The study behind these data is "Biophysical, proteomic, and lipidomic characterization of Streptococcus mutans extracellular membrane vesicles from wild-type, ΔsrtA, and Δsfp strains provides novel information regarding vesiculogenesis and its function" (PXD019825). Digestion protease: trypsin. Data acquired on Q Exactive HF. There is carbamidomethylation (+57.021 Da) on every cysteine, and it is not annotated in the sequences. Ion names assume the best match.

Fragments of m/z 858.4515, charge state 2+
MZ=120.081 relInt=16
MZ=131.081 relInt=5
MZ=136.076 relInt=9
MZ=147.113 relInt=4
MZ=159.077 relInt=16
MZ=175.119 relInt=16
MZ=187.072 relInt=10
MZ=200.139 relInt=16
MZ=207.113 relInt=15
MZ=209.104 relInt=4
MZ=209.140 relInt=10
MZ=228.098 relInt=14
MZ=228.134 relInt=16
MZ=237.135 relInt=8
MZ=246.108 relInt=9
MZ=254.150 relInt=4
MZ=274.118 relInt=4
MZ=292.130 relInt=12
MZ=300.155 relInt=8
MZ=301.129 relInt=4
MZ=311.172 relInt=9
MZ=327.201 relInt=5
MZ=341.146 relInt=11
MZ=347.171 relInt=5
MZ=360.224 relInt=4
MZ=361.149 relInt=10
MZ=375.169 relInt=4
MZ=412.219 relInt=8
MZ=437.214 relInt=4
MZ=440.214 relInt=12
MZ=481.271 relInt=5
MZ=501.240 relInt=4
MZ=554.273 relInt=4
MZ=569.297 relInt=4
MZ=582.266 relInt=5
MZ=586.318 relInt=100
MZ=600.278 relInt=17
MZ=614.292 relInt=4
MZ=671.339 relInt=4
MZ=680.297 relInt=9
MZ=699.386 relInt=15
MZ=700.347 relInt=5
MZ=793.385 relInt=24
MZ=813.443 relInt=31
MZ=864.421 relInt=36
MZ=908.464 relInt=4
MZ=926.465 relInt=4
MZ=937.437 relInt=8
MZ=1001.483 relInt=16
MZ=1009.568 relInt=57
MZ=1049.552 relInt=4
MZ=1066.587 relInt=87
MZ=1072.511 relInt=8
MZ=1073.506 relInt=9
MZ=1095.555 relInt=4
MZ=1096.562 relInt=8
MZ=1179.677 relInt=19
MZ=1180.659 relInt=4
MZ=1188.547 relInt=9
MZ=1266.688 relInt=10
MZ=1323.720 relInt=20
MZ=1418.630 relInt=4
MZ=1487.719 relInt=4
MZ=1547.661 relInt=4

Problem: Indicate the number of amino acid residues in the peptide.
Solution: Length: 17 residues.

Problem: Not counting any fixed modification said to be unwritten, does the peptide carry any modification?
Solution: No.

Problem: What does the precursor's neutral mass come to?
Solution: Mass (neutral) 1714.888 Da, computed as (m/z − 1.00728) × 2.

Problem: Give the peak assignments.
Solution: y5 (586.318), y10 (1066.587), y9 (1009.568), y7 (813.443), y13 (1323.720), y11 (1179.677), b2 (159.077), immonium F (120.081), internal-NL (228.134), internal-NL-CO (200.139), b3-H2O (228.098), internal-SFG (292.130), internal-PENV (440.214), internal-PEN (341.146), y12 (1266.688), b3 (246.108), internal-PVN (311.172), a2 (131.081), internal-VNL (327.201), y10-NH3 (1049.552), y3 (360.224), y5-NH3 (569.297), y1 (147.113), b4-H2O (375.169), internal-SFG-H2O (274.118), internal-GPV (254.150)

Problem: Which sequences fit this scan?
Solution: SASFGSLGPVNLPENVK (near certain)

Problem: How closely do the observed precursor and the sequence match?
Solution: The m/z should be 858.4518 in theory, so the error is -0.3 ppm.

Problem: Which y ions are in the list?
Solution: y1, y3, y5, y7, y9, y10, y11, y12 and y13.

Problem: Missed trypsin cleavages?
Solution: The peptide contains none.

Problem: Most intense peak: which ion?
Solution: m/z 586.318 is assigned as y5, that is, the last 5 residues (PENVK), charge 1+.